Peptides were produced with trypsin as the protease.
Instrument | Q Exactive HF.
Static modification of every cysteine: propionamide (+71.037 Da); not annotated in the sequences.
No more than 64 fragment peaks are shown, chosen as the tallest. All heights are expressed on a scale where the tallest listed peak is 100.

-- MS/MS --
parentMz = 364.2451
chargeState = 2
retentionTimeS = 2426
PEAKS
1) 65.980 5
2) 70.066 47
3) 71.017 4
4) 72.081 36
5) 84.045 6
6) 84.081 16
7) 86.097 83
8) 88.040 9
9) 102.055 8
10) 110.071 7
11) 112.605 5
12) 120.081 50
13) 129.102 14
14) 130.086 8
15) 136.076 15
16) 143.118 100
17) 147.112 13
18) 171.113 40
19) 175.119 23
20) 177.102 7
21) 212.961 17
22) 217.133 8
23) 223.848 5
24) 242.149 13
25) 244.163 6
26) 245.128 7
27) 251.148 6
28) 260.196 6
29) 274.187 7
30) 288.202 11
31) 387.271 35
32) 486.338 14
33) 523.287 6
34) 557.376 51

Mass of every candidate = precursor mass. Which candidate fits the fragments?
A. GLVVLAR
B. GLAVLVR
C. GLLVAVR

GLAVLVR, listed as B. The counts of b and y ions that match are 3 for A, 7 for B and 4 for C.

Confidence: very strong, 98%
Fragment matches:
72.081,V immonium
86.097,L/I immonium
143.118,a2
171.113,b2
175.119,y1
242.149,b3
274.187,y2
387.271,y3
486.338,y4
557.376,y5